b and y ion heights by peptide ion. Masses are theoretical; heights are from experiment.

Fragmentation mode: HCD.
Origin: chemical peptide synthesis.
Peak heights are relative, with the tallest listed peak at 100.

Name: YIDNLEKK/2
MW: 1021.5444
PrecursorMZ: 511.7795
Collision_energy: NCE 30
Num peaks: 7
147.11 2 y1
277.15 14 b2
392.18 9 b3
430.25 2 y7^2
631.38 14 y5
746.40 100 y6
859.49 13 y7

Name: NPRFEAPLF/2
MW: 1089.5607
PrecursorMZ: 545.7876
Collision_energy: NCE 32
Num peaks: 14
166.09 27 y1
212.10 3 b2
279.17 3 y2
322.66 3 b5^2
358.18 10 b6^2
368.20 2 b3
376.22 9 y3
406.71 19 b7^2
447.26 2 y4
515.27 1 b4
644.32 27 b5
715.35 100 b6
812.40 2 b7
925.49 27 b8

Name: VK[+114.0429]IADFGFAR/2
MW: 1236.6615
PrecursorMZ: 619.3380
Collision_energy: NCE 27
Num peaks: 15
175.12 2 y1
246.16 2 y2
342.21 22 b2
393.22 1 y3
450.25 6 y4
455.30 13 b3
526.33 4 b4
569.80 31 y9^2
597.31 21 y5
641.36 5 b5
712.34 15 y6
783.38 54 y7
788.43 2 b6
896.46 100 y8
1138.60 2 y9

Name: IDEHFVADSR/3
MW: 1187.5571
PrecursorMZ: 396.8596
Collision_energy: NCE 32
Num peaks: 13
175.12 7 y1
229.12 1 b2
262.15 100 y2
377.18 7 y3
416.21 20 y7^2
448.22 20 y4
480.73 2 y8^2
495.22 5 b4
538.24 10 y9^2
547.28 39 y5
642.29 3 b5
694.35 51 y6
831.41 6 y7

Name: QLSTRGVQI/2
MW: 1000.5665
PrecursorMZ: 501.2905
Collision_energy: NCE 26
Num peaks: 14
132.10 24 y1
242.15 36 b2
260.16 16 y2
329.18 3 b3
371.71 4 b7^2
380.72 1 y7^2
435.74 21 b8^2
572.35 4 y5
586.33 1 b5
673.40 11 y6
742.42 24 b7
760.43 100 y7
870.48 8 b8
873.52 11 y8

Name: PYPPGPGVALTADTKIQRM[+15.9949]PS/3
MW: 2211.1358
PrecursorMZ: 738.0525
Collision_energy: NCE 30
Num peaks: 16
203.10 20 y2
261.12 50 b2
358.18 3 b3
438.24 7 y7^2
488.77 47 y8^2
506.24 7 y4
632.32 3 y11^2
634.30 20 y5
724.38 10 y13^2
747.38 30 y6
802.43 7 y15^2
850.95 10 y16^2
875.48 13 y7
879.46 17 y17^2
927.99 50 y18^2
976.52 100 y8

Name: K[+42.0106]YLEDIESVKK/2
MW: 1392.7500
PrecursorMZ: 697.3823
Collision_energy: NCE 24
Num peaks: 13
147.11 8 y1
275.21 8 y2
334.18 47 b2
447.26 19 b3
576.30 7 b4
590.35 6 y5
612.33 6 y10^2
691.33 14 b5
703.43 17 y6
818.46 26 y7
947.50 49 y8
1060.59 100 y9
1223.65 18 y10

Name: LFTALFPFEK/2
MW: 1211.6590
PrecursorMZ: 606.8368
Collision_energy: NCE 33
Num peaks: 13
147.11 7 y1
261.16 38 b2
276.16 9 y2
362.21 10 b3
423.22 7 y3
433.24 7 b4
520.28 100 y4
546.33 1 b5
667.34 43 y5
780.43 29 y6
851.47 26 y7
952.51 67 y8
1099.58 7 y9

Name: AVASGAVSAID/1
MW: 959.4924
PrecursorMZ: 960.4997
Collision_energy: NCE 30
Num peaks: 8
171.11 19 b2
242.15 18 b3
329.18 24 b4
386.20 80 b5
457.24 100 b6
556.31 42 b7
643.34 30 b8
714.38 25 b9

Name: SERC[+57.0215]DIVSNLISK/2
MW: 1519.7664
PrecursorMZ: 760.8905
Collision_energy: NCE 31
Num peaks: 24
147.11 24 y1
217.08 2 b2
234.14 100 y2
347.23 31 y3
373.18 3 b3
381.17 2 b6^2
430.70 8 b7^2
460.31 8 y4
474.22 3 b8^2
531.24 27 b9^2
574.36 5 y5
587.78 39 b10^2
644.32 6 b11^2
648.24 53 b5
652.85 13 y11^2
661.39 16 y6
717.37 6 y12^2
860.39 33 b7
873.54 9 y8
947.43 10 b8
1061.47 54 b9
1174.55 70 b10
1287.64 59 b11
1374.67 12 b12